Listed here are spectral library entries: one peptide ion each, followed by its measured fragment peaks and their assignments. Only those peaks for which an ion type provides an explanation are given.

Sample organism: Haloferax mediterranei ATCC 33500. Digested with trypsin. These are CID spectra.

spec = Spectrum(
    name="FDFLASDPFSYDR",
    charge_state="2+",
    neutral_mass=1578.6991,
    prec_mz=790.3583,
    Mz=np.array([86.096,120.080,175.117,233.163,235.104,261.159,263.103,290.144,332.196,376.186,410.170,447.221,453.205,495.261,523.254,576.279,576.766,594.288,659.299,784.360,796.348,899.383,986.415,1057.450,1170.541]),
    rel=np.array([39.1,100.0,13.2,7.1,8.3,14.2,37.7,8.6,12.5,19.4,76.8,10.8,8.2,13.9,19.3,7.2,11.9,22.5,15.2,63.4,6.8,22.9,46.1,47.7,14.3]),
    ion=["Imm-L/I","Imm-F","y1","int FL-CO","a2","int FL","b2","y2","int FLA","int DFL","b3","int DFLA","y3","a4","b4","b5-H2O","y10-H2O²⁺","b5","y11²⁺","y6","b7","y7","y8","y9","y10"]
)
Posterior probability: 99%

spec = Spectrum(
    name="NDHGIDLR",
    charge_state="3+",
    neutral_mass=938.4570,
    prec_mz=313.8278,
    Mz=np.array([86.094,87.055,88.038,110.071,112.086,144.602,175.119,271.174,288.204,355.700,367.130,403.228,413.209]),
    rel=np.array([29.3,40.3,70.1,14.0,18.8,23.6,51.8,37.5,100.0,19.5,12.6,40.3,29.9]),
    ion=["Imm-L/I","a1","Imm-D","Imm-H","Imm-R-NH3","y2²⁺","y1","y2-NH3","y2","y6²⁺","b3","y3","y7²⁺"]
)
Posterior probability: 99%

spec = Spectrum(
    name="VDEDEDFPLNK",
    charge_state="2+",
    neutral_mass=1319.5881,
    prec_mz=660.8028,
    Mz=np.array([70.064,72.080,102.054,129.101,147.111,187.108,215.100,245.077,261.154,316.149,344.142,459.168,471.289,489.139,618.360,651.792,652.293,703.244,733.384,832.298,850.317,862.422,977.448,1106.497,1221.524]),
    rel=np.array([7.9,100.0,17.9,19.8,22.8,30.1,73.1,10.6,12.4,10.7,8.4,10.5,88.2,8.5,14.2,11.2,13.9,9.6,18.8,7.3,19.4,16.5,16.5,16.7,13.6]),
    ion=["Imm-P","Imm-V","Imm-E","y1-H2O","y1","a2","b2","int DE","y2","a3","b3","b4","y4","int DEDE","y5","precursor-H2O²⁺","precursor-NH3²⁺","b6","y6","b7-H2O","b7","y7","y8","y9","y10"]
)
Posterior probability: 99%